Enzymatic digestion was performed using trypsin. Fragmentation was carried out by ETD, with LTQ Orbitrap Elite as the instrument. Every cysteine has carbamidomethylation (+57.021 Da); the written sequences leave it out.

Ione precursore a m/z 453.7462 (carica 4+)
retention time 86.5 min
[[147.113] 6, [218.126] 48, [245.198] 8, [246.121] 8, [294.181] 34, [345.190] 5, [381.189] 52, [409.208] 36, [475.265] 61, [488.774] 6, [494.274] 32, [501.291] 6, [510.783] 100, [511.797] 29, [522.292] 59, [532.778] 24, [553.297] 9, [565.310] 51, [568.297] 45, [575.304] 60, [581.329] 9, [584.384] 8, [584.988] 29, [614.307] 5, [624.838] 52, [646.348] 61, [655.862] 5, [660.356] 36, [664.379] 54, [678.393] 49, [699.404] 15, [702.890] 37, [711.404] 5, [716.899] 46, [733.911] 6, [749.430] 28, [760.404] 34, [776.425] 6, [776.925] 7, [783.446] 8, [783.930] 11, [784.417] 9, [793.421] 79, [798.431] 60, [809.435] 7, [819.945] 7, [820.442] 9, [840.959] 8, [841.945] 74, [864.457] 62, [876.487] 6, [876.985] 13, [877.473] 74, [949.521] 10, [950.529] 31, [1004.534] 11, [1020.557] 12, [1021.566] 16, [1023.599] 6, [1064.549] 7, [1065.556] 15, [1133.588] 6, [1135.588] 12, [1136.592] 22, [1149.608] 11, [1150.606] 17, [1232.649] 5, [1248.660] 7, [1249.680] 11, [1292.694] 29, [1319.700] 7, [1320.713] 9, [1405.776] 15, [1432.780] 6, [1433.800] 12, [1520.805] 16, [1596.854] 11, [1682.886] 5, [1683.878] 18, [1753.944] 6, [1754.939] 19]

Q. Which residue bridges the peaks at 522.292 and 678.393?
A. Between the peaks lies a gap of 156.101, matching arginine (R), for which the residue mass is 156.101.

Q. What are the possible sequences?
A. LYDLRADREVAIYSK - very strong

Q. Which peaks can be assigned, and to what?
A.
* 147.113 = y1
* 218.126 = z2
* 294.181 = c2
* 381.189 = z3
* 409.208 = c3
* 475.265 = z8 2+
* 494.274 = z4
* 510.783 = c8 2+
* 522.292 = c4
* 532.778 = z9 2+
* 565.310 = z5
* 568.297 = z10 2+
* 575.304 = c9 2+
* 581.329 = y5
* 624.838 = c10 2+
* 646.348 = z11 2+
* 660.356 = c11 2+
* 664.379 = z6
* 678.393 = c5
* 702.890 = z12 2+
* 716.899 = c12 2+
* 749.430 = c6
* 760.404 = z13 2+
* 793.421 = z7
* 798.431 = c13 2+
* 809.435 = y7
* 841.945 = c14 2+
* 864.457 = c7
* 949.521 = z8
* 950.529 = z8+H
* 1020.557 = c8
* 1064.549 = z9
* 1065.556 = z9+H
* 1135.588 = z10
* 1136.592 = z10+H
* 1149.608 = c9
* 1248.660 = c10
* 1292.694 = z11+H
* 1319.700 = c11
* 1320.713 = c11 iso1
* 1405.776 = z12+H
* 1432.780 = c12
* 1520.805 = z13+H
* 1682.886 = c14
* 1683.878 = z14+H

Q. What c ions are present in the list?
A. c2, c3, c4, c5, c6, c7, c8, c9, c10, c11, c12, c13 and c14.

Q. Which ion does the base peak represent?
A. For m/z 510.783, the assignment is c8 2+: the first 8 residues (LYDLRADR), charge 2+.